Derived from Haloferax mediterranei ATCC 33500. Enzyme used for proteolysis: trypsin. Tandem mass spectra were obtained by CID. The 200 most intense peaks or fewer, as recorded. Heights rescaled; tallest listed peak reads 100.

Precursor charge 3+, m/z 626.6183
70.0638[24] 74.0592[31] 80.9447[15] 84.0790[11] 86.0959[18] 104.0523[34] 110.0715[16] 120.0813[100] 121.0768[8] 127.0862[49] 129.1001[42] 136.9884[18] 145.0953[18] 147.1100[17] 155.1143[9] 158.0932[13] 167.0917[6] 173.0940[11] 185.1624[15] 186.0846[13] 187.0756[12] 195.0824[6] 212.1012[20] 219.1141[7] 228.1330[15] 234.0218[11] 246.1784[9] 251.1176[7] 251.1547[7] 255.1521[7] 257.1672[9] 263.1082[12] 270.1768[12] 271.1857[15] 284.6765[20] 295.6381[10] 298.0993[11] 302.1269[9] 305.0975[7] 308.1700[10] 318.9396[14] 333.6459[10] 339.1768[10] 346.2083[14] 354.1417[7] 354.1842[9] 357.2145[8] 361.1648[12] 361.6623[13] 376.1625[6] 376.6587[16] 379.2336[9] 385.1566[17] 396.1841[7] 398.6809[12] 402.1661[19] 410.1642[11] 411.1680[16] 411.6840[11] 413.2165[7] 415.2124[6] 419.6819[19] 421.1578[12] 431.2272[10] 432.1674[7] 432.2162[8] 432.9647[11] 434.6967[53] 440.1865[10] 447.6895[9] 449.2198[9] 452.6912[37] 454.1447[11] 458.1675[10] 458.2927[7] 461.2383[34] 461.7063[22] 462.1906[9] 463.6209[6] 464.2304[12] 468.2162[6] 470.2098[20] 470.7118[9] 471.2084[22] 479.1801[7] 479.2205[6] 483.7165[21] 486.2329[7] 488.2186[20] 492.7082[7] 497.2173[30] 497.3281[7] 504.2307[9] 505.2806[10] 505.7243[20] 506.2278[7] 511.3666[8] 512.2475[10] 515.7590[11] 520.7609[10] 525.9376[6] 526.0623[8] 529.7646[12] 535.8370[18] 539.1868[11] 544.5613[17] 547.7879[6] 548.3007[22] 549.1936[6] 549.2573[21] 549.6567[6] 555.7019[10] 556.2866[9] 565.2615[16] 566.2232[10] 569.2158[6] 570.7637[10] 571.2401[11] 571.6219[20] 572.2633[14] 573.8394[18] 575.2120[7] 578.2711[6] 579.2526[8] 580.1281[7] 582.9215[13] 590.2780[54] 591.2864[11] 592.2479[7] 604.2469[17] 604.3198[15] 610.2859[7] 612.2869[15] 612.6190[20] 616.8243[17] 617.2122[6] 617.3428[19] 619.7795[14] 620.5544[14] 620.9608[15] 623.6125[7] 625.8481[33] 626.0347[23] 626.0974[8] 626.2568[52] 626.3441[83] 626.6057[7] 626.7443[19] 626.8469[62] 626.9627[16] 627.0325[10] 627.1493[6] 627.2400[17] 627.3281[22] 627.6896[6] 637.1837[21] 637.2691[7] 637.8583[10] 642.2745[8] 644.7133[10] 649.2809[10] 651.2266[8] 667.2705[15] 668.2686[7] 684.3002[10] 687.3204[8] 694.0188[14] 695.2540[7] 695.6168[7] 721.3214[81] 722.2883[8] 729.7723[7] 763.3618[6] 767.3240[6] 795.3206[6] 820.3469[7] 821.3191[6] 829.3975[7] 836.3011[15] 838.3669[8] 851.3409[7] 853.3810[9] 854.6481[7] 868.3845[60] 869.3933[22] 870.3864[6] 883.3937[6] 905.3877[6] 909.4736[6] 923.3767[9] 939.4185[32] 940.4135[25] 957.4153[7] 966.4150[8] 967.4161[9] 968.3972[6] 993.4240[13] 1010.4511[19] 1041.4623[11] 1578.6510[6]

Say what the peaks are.
y1 147.11; y1(2+) 74.06; y3 346.21; y4 461.24; y5 590.28; y5(2+) 295.64; y6 721.32; y6(2+) 361.16; y7 868.38; y7(2+) 434.70; b3 308.17; b4(2+) 212.10; b6 667.27; b7 838.37; b7(2+) 419.68; b8 939.42; b8(2+) 470.21; b9 1010.45; b9(2+) 505.72; b10(2+) 579.25; y5-H2O 572.26; b7-H2O 820.35; b7-NH3(2+) 411.17; b8-NH3(2+) 461.71; b9-NH3 993.42; b9-NH3(2+) 497.22; internal AF 219.11; imm L/I 86.10; imm M 104.05; imm H 110.07; imm F 120.08; b8(2+)+i 470.71; b9(2+)+i 506.23; y5+i 591.29; b6+i 668.27; y7+i 869.39; b8+i 940.41

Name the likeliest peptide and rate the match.
LGHDEDK(+43.01)TAFMEDAQK
Conf.: 0.90

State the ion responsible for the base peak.
m/z 120.0813 is due to imm F, that is, the immonium ion of phenylalanine.